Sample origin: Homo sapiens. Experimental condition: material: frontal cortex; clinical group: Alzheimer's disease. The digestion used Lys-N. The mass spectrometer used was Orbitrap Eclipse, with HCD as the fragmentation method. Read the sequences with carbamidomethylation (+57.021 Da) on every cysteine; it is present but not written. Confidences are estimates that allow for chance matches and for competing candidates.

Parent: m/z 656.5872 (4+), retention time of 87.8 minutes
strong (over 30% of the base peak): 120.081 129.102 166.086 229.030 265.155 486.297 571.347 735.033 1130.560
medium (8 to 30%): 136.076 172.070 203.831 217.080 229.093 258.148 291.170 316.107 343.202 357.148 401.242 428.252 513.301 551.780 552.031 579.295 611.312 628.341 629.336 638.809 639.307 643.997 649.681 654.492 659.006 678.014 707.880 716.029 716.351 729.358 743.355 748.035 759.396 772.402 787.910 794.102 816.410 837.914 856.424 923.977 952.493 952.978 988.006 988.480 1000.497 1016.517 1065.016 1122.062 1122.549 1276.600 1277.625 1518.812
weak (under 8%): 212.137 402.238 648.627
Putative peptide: KVGELKDDDFEKISELGAGNGGVVF
Chance of being right: 99%
Mods: none
Molecular formula: C116H183N29O40
Error: +0.8 ppm
Source protein: Dual specificity mitogen-activated protein kinase kinase 1 (MAP2K1, Q02750)
Residues: 59-83
Fragment ions: y1 at 166.086, immonium F at 120.081, y2 at 265.155, b22 2+ at 1130.560, b21 3+ at 735.033, b16 2+ at 923.977, int(GELK) at 428.252, b11 at 1276.600, b19 2+ at 1016.517, b19 3+ at 678.014, b18 2+ at 988.006, b17 2+ at 952.493, b13 2+ at 759.396, int(GN) at 172.070, b18 3+ at 659.006, b9 at 1000.497, b20-NH3 2+ at 1065.016, int(GNG) at 229.093, b20 3+ at 716.029, b11 2+ isotope at 639.307, b11 2+ at 638.809, int(SE) at 217.080